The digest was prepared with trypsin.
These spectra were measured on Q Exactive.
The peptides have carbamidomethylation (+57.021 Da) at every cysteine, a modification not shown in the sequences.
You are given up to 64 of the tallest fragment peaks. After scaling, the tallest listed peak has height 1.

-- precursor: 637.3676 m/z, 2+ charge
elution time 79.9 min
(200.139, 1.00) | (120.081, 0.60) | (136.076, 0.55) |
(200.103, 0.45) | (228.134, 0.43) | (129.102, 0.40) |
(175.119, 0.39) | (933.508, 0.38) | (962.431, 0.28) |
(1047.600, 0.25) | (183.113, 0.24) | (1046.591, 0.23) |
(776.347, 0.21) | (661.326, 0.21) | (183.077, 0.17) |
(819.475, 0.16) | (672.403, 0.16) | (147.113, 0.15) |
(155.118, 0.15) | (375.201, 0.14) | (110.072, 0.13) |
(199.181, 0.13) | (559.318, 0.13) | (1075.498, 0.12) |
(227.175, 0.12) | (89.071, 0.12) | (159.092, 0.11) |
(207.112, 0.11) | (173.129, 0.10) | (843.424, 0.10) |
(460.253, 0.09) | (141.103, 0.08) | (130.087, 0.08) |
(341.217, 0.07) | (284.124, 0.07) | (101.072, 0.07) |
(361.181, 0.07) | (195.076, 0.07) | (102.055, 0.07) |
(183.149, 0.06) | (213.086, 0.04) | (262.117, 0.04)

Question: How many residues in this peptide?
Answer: Peptide length = 11 residues.

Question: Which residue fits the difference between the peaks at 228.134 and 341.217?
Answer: Gap 113.083: leucine or isoleucine (L/I), residue mass 113.084.

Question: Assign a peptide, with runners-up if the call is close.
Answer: NLINFLVVGER 99%

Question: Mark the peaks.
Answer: y1 +R at 175.119, y3 +GE at 361.181, y4 +V at 460.253, y5 +V at 559.318, y6 +L at 672.403, y7 +F at 819.475, y8 +N at 933.508, y9 +I at 1046.591, b2 +NL at 228.134, b3 +I at 341.217, a2 at 200.139, int LI-CO at 199.181, int LI at 227.175, int NF at 262.117, int INF at 375.201, Imm-E at 102.055, Imm-F at 120.081, y9 isotope at 1047.600

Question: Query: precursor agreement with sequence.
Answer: We calculate m/z 637.3668, so the error is +1.3 ppm.

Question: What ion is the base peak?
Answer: The m/z 200.139 peak is a2, meaning the first 2 residues (NL), charge 1+, minus CO.

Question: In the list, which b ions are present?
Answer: b2 and b3.